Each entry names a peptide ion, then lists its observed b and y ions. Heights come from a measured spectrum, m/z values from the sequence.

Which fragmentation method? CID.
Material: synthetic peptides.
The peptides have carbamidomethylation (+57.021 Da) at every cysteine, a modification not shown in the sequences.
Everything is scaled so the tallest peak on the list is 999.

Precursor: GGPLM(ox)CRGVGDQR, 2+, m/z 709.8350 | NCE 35
1) 303.18=782 y2
2) 316.16=2 y6^2
3) 325.19=5 b4
4) 394.21=1 y7^2
5) 394.68=1 b7^2
6) 418.20=6 y3
7) 423.19=3 b8^2
8) 472.22=4 b5
9) 472.73=2 b9^2
10) 474.23=17 y8^2
11) 475.23=19 y4
12) 501.24=7 b10^2
13) 547.75=9 y9^2
14) 558.75=8 b11^2
15) 574.29=10 y5
16) 604.29=12 y10^2
17) 622.78=21 b12^2
18) 631.32=49 y6
19) 632.25=26 b6
20) 652.81=13 y11^2
21) 681.32=82 y12^2
22) 787.42=12 y7
23) 788.35=13 b7
24) 845.38=10 b8
25) 944.44=18 b9
26) 947.45=10 y8
27) 1001.47=7 b10
28) 1094.48=3 y9
29) 1116.49=999 b11
30) 1244.55=22 b12

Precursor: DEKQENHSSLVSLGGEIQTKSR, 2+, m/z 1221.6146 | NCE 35
1) 373.17=3 b3
2) 390.25=16 y3
3) 491.29=39 y4
4) 501.23=19 b4
5) 588.32=2 y11^2
6) 619.35=61 y5
7) 630.27=27 b5
8) 634.30=3 b11^2
9) 694.40=2 y13^2
10) 732.44=162 y6
11) 734.36=9 b13^2
12) 737.91=7 y14^2
13) 744.32=31 b6
14) 781.43=4 y15^2
15) 791.38=6 b15^2
16) 849.96=14 y16^2
17) 861.48=36 y7
18) 881.37=143 b7
19) 906.98=53 y17^2
20) 912.44=4 b17^2
21) 918.50=112 y8
22) 968.41=81 b8
23) 971.50=38 y18^2
24) 975.52=540 y9
25) 976.47=155 b18^2
26) 1027.00=137 b19^2
27) 1035.53=87 y19^2
28) 1055.44=44 b9
29) 1088.61=200 y10
30) 1091.04=159 b20^2
31) 1099.58=396 y20^2
32) 1134.56=68 b21^2
33) 1164.10=999 y21^2
34) 1168.52=141 b10
35) 1175.64=864 y11

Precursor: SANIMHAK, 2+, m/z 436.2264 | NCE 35
1) 147.11=82 y1
2) 159.08=157 b2
3) 218.15=131 y2
4) 243.63=31 y4^2
5) 273.12=191 b3
6) 300.17=8 y5^2
7) 327.66=11 b6^2
8) 355.21=205 y3
9) 357.19=909 y6^2
10) 363.17=4 b7^2
11) 386.20=212 b4
12) 392.71=202 y7^2
13) 486.25=999 y4
14) 517.24=71 b5
15) 599.33=382 y5
16) 654.30=156 b6
17) 713.38=761 y6
18) 725.34=155 b7
19) 784.41=4 y7

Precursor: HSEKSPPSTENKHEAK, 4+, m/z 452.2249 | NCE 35
1) 147.11=10 y1
2) 218.15=257 y2
3) 225.10=36 b2
4) 242.63=285 y4^2
5) 242.80=285 y6^3
6) 255.13=11 b7^3
7) 284.14=17 b8^3
8) 285.14=19 b5^2
9) 285.82=137 y7^3
10) 306.68=52 y5^2
11) 333.66=110 b6^2
12) 354.14=132 b3
13) 363.70=160 y6^2
14) 380.86=31 y10^3
15) 398.85=33 b11^3
16) 413.21=999 y11^3
17) 442.22=93 y12^3
18) 482.24=381 b4
19) 484.25=104 y4
20) 484.92=40 y13^3
21) 522.26=27 y9^2
22) 530.25=397 b14^3
23) 540.75=51 b10^2
24) 569.27=52 b5
25) 570.79=508 y10^2
26) 597.77=89 b11^2
27) 619.31=298 y11^2
28) 661.82=150 b12^2
29) 662.83=81 y12^2
30) 726.39=14 y6
31) 726.88=14 y13^2
32) 1140.56=20 y10

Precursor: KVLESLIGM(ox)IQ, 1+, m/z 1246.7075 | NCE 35
1) 407.20=6 y3
2) 464.22=10 y4
3) 470.30=13 b4
4) 557.33=14 b5
5) 577.30=19 y5
6) 670.41=105 b6
7) 690.39=21 y6
8) 777.42=50 y7
9) 783.50=436 b7
10) 840.52=103 b8
11) 906.46=18 y8
12) 987.55=259 b9
13) 1019.54=42 y9
14) 1100.64=999 b10
15) 1118.61=20 y10

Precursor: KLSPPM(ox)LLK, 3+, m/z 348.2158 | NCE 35
1) 147.11=230 y1
2) 165.11=2 b3^2
3) 187.14=74 y3^2
4) 213.64=32 b4^2
5) 242.19=203 b2
6) 260.20=274 y2
7) 262.17=592 b5^2
8) 309.19=146 y5^2
9) 329.22=657 b3
10) 335.68=602 b6^2
11) 357.71=555 y6^2
12) 373.28=999 y3
13) 392.23=242 b7^2
14) 401.23=259 y7^2
15) 426.27=590 b4
16) 448.77=164 b8^2
17) 457.77=88 y8^2
18) 520.32=595 y4
19) 523.32=20 b5
20) 617.37=281 y5
21) 670.36=96 b6
22) 714.42=22 y6
23) 783.44=26 b7
24) 801.45=1 y7

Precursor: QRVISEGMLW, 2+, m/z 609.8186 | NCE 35
1) 205.10=400 y1
2) 285.17=37 b2
3) 318.18=333 y2
4) 357.20=13 b6^2
5) 384.24=43 b3
6) 449.22=42 y3
7) 451.23=243 b8^2
8) 497.32=291 b4
9) 506.24=103 y4
10) 507.77=639 b9^2
11) 584.35=88 b5
12) 635.29=34 y5
13) 713.39=122 b6
14) 722.32=203 y6
15) 770.42=43 b7
16) 835.40=13 y7
17) 901.46=555 b8
18) 934.47=34 y8
19) 1014.54=999 b9
20) 1090.57=19 y9

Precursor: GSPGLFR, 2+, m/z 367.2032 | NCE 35
1) 145.06=19 b2
2) 175.12=2 y1
3) 242.11=2 b3
4) 295.18=999 y5^2
5) 299.14=4 b4
6) 322.19=12 y2
7) 338.69=419 y6^2
8) 412.22=12 b5
9) 435.27=4 y3
10) 492.29=15 y4
11) 559.29=2 b6
12) 589.35=70 y5
13) 676.38=29 y6

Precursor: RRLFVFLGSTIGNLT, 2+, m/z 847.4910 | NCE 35
1) 313.21=5 b2
2) 347.19=58 y3
3) 404.21=5 y4
4) 426.29=5 b3
5) 495.31=10 b8^2
6) 517.30=12 y5
7) 573.36=11 b4
8) 589.35=14 b10^2
9) 618.35=11 y6
10) 672.43=15 b5
11) 674.40=65 b12^2
12) 705.38=34 y7
13) 731.42=394 b13^2
14) 762.40=244 y8
15) 787.96=999 b14^2
16) 819.50=146 b6
17) 875.48=4 y9
18) 932.58=15 b7
19) 989.60=15 b8
20) 1022.55=2 y10
21) 1076.64=4 b9
22) 1121.62=11 y11
23) 1177.68=36 b10
24) 1268.69=3 y12
25) 1290.77=10 b11
26) 1347.79=319 b12
27) 1381.77=1 y13
28) 1461.83=23 b13
29) 1537.87=4 y14
30) 1574.92=6 b14

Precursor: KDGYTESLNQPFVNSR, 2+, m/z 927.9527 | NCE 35
1) 262.15=5 y2
2) 301.15=4 b3
3) 376.19=105 y3
4) 464.21=26 b4
5) 475.26=66 y4
6) 481.25=5 y8^2
7) 537.79=5 y9^2
8) 565.26=22 b5
9) 617.29=14 b11^2
10) 622.33=54 y5
11) 645.83=4 y11^2
12) 690.83=4 b12^2
13) 694.30=115 b6
14) 696.35=7 y12^2
15) 719.38=999 y6
16) 740.36=2 b13^2
17) 777.88=6 y13^2
18) 781.34=52 b7
19) 797.38=19 b14^2
20) 847.44=215 y7
21) 863.91=33 y15^2
22) 894.42=159 b8
23) 961.48=420 y8
24) 1008.46=112 b9
25) 1074.57=170 y9
26) 1136.52=316 b10
27) 1161.60=387 y10
28) 1233.57=18 b11
29) 1290.64=148 y11
30) 1380.64=35 b12
31) 1391.69=197 y12
32) 1479.71=95 b13
33) 1554.75=17 y13
34) 1593.75=40 b14
35) 1611.78=141 y14
36) 1680.79=15 b15
37) 1726.80=84 y15

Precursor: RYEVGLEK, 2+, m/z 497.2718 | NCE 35
1) 147.11=75 y1
2) 276.16=89 y2
3) 303.16=5 b5^2
4) 320.17=26 b2
5) 359.70=14 b6^2
6) 389.24=26 y3
7) 419.22=1 y7^2
8) 424.22=9 b7^2
9) 446.26=74 y4
10) 449.21=220 b3
11) 545.33=193 y5
12) 548.28=103 b4
13) 605.30=231 b5
14) 674.37=18 y6
15) 718.39=717 b6
16) 837.44=65 y7
17) 847.43=999 b7

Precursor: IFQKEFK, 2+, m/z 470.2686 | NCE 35
1) 147.11=38 y1
2) 259.16=9 b4^2
3) 261.16=222 b2
4) 276.16=127 y4^2
5) 294.18=920 y2
6) 340.19=27 y5^2
7) 389.22=108 b3
8) 397.22=3 b6^2
9) 413.73=549 y6^2
10) 423.22=95 y3
11) 517.31=156 b4
12) 551.32=215 y4
13) 646.36=906 b5
14) 679.38=999 y5
15) 793.42=150 b6
16) 826.45=294 y6

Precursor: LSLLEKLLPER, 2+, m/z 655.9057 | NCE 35
1) 201.12=25 b2
2) 304.16=12 y2
3) 314.19=121 y5^2
4) 314.21=121 b3
5) 342.72=6 b6^2
6) 378.24=32 y6^2
7) 399.26=99 b7^2
8) 401.21=916 y3
9) 427.29=89 b4
10) 442.76=28 y7^2
11) 455.80=4 b8^2
12) 499.31=220 y8^2
13) 504.33=4 b9^2
14) 514.30=879 y4
15) 555.85=674 y9^2
16) 556.33=674 b5
17) 599.36=198 y10^2
18) 627.38=999 y5
19) 684.43=142 b6
20) 755.48=745 y6
21) 797.51=548 b7
22) 884.52=687 y7
23) 910.60=672 b8
24) 997.60=223 y8
25) 1007.65=14 b9
26) 1110.69=59 y9
27) 1136.69=148 b10
28) 1197.72=6 y10